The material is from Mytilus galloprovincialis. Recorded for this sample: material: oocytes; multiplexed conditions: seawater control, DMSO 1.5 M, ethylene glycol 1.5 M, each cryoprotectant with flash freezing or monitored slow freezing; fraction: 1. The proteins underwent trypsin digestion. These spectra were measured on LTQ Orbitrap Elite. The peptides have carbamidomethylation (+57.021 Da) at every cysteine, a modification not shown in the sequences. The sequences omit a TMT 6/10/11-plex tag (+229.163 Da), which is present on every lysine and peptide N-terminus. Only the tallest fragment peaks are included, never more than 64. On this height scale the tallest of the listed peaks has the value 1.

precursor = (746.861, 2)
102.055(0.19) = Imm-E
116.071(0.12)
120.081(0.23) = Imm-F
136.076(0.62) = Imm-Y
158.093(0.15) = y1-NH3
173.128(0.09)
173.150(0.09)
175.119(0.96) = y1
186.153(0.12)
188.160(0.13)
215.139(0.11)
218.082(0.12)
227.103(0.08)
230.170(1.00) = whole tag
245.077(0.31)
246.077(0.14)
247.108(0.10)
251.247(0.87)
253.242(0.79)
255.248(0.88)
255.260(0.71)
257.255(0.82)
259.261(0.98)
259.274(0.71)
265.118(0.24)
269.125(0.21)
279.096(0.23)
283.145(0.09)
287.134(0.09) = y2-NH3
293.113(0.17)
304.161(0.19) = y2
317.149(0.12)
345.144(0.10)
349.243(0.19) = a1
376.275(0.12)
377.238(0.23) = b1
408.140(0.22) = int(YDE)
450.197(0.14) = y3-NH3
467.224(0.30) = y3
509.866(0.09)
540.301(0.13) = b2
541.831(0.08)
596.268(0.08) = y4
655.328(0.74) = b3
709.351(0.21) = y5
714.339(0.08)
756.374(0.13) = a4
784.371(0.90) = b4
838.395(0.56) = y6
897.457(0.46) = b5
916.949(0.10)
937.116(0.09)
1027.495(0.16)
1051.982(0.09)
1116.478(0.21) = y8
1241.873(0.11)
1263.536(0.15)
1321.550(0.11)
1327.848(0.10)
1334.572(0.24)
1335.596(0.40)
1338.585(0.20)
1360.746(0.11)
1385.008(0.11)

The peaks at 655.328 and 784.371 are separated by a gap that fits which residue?
The interval measures 129.043 and matches glutamate (E), residue mass 129.043.

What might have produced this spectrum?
{"FYDELEYER": "99%"}

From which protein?
Vang-like protein (MGAL_10B017158, A0A8B6HGK5), residues 360 to 368.

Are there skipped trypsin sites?
Zero.

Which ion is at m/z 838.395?
The peak at m/z 838.395 is assigned to y6, which represents the last 6 residues (ELEYER), charge 1+.